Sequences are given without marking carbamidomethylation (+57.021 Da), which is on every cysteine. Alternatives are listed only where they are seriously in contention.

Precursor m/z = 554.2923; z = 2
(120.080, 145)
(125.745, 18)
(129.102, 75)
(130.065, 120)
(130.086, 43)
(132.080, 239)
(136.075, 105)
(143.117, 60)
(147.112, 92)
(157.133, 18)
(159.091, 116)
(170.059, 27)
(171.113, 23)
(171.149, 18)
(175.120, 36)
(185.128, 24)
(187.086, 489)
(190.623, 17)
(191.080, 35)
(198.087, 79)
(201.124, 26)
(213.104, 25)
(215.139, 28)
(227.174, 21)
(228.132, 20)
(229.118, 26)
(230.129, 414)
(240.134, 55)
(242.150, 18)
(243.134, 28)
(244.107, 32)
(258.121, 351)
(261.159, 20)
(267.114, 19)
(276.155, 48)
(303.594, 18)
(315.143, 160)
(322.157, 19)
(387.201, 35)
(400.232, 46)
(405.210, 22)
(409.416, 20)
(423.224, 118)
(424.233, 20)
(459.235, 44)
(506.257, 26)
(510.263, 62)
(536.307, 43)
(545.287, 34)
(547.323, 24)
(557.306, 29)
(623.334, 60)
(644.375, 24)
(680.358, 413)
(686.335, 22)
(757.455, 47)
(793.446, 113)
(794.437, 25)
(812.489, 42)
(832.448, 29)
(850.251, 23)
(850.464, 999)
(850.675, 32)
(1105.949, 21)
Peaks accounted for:
| m/z | ion |
|---|---|
| 120.080 | Imm-F |
| 129.102 | y_1-H2O |
| 130.086 | y_1-NH3 |
| 143.117 | int GI-CO |
| 147.112 | y_1 |
| 159.091 | Imm-W |
| 171.113 | int GI |
| 201.124 | int SL |
| 228.132 | int GIG |
| 230.129 | a_2 |
| 244.107 | int WG |
| 258.121 | b_2 |
| 261.159 | int LF |
| 276.155 | y_2 |
| 315.143 | b_3 |
| 405.210 | y_3-H2O |
| 423.224 | y_3 |
| 510.263 | y_9-NH3++ |
| 536.307 | y_4 |
| 545.287 | parent-H2O++ |
| 623.334 | y_5 |
| 680.358 | y_6 |
| 793.446 | y_7 |
| 850.464 | y_8 |
Call: AWGIGSLFEK - high
Calculated mass: 1106.5760 Da
Matched intensity: 64%
Protein match: Thiopurine S-methyltransferase (Tpmt, A0A8C2LC84)
Residues: 228-237
Stretches of unproven order: A1-W2

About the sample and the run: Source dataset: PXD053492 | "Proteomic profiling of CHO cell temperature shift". Source species: Cricetulus griseus. Experimental condition: strain: CHO-K1 (monoclonal antibody producing); material: cells; medium: SFM-II; treatment: temperature shift to 31 °C. enzyme=trypsin. The peptide ions were fragmented by HCD; the mass spectrometer was Orbitrap Eclipse.